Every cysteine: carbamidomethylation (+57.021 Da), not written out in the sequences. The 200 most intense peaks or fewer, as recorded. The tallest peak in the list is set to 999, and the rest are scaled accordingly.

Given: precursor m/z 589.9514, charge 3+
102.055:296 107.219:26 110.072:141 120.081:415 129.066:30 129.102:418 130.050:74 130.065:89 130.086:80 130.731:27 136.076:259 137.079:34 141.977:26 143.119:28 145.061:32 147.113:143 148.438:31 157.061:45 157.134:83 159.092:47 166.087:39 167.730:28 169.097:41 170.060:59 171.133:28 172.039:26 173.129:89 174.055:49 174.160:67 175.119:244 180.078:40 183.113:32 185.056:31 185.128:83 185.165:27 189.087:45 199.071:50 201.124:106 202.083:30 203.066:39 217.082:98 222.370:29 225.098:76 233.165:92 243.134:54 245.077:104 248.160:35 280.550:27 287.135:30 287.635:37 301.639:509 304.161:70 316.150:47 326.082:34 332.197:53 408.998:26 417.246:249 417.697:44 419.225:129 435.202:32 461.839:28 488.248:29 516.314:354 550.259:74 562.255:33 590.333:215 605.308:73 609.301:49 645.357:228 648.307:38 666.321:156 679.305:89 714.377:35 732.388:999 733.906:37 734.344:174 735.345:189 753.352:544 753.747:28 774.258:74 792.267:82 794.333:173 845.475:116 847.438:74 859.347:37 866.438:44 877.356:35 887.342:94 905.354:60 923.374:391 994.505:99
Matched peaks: immonium E at 102.055, immonium Y at 136.076, immonium Y isotope at 137.079, y1 at 175.119, y2-NH3 at 287.135, y2 at 304.161, int SEV at 316.150, y3 at 417.246, y4 at 516.314, b5 at 550.259, y5 at 645.357, b6 at 679.305, y6-H2O at 714.377, y6 at 732.388, b7 at 794.333, y7 at 845.475, b8 at 923.374
Leading candidate: KNSGYEDELSEVLER, secure, 99%
Modified residues: none
Chemical formula: C74H118N20O30
Calculated mass: 1766.8323 Da
Precursor mass error: +0.1 ppm
Explained intensity: 37%
Bonds covered: 10 of 14
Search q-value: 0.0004
Precursor neutral mass: 1766.832 Da
Order taken from the database: K1-Y5

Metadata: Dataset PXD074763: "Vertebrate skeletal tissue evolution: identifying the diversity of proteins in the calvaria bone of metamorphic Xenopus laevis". The specimen is from Xenopus laevis. Sample conditions: material: calvaria bone (frontoparietal); time: stage NF60 (metamorphic tadpole). The proteins were cleaved with trypsin. The data come from Q Exactive HF-X. The software merged each recognised isotope cluster into one peak at charge 1.